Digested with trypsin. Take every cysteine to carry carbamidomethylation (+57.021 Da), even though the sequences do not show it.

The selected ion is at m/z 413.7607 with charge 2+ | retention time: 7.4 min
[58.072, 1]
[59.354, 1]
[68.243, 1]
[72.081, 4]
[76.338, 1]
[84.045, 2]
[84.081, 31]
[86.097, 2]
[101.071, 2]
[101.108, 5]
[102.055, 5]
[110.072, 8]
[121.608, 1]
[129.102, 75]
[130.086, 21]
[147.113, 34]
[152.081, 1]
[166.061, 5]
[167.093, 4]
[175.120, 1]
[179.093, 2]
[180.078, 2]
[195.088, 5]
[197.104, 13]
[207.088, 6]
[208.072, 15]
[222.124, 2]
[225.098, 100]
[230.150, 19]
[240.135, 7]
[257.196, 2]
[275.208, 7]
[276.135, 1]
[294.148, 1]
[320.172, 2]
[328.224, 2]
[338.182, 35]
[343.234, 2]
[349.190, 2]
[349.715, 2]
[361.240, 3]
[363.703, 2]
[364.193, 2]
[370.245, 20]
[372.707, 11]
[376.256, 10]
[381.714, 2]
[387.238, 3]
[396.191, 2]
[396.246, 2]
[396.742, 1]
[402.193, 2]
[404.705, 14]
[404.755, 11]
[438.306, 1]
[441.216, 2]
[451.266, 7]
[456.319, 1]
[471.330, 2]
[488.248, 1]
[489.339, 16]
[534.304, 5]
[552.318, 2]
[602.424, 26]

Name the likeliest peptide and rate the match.
SHILTKK (prob. 0.99)

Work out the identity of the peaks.
225.10 b2, 129.10 y1-H2O, 338.18 b3, 147.11 y1, 84.08 immonium K-NH3, 602.42 y5, 130.09 y1-NH3, 370.25 y6++, 230.15 internal TK, 489.34 y4, 197.10 a2, 404.76 parent-H2O++, 376.26 y3, 110.07 immonium H, 275.21 y2, 451.27 b4, 207.09 b2-H2O, 534.30 b5-H2O, 101.11 immonium K, 361.24 y6-H2O++, 86.10 immonium L/I, 471.33 y4-H2O, 328.22 internal ILT, 343.23 internal LTK, 320.17 b3-H2O, 552.32 b5, 257.20 y2-H2O, 456.32 internal ILTK

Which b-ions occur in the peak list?
b2, b3, b4 and b5.

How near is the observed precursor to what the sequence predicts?
The calculated m/z is 413.7609, so the error is -0.5 ppm.

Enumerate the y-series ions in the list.
y1, y2, y3, y4, y5 and y6.